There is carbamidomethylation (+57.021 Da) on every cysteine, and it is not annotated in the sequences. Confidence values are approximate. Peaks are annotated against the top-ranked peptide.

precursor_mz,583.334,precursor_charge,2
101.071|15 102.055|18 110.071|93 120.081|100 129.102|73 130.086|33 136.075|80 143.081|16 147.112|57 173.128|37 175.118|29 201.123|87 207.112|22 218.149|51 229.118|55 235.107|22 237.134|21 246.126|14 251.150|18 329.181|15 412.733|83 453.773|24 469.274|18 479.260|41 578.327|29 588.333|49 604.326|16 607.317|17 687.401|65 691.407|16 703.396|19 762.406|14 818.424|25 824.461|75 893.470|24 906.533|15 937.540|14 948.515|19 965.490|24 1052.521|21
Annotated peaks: y1 +K (147.112), y2 +A (218.149), y5 +LQE (588.333), y6 +V (687.401), y7 +H (824.461), y7++ (412.733), y8 +I (937.540), y8++ (469.274), b2 +DL (229.118), b4 +IH (479.260), b5 +V (578.327), b6 +L (691.407), b8 +QE (948.515), y1-H2O (129.102), y1-NH3 (130.086), y3-H2O (329.181), a2 (201.123), internal-HV (237.134), internal-IH (251.150), Q immonium (101.071), E immonium (102.055), H immonium (110.071)
Shortlist:
  DLIHVLQEAK 99%
Share of listed intensity explained: 65% | Bond coverage: 7 of 9 | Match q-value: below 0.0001 | Protein match: RNA helicase (LOC116288721, A0A6P8H4Y0) | Location: 503-512 | Precursor neutral mass: 1164.653 Da | Residues whose order the peaks leave open: D1-L2, Q7-E8

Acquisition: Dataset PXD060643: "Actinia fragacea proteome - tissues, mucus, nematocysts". The sample originates from Actinia fragacea. The sample: material: nematocysts; extract: SDT buffer protein extract, trypsin digest. The sample was digested using trypsin. Run on Q Exactive HF.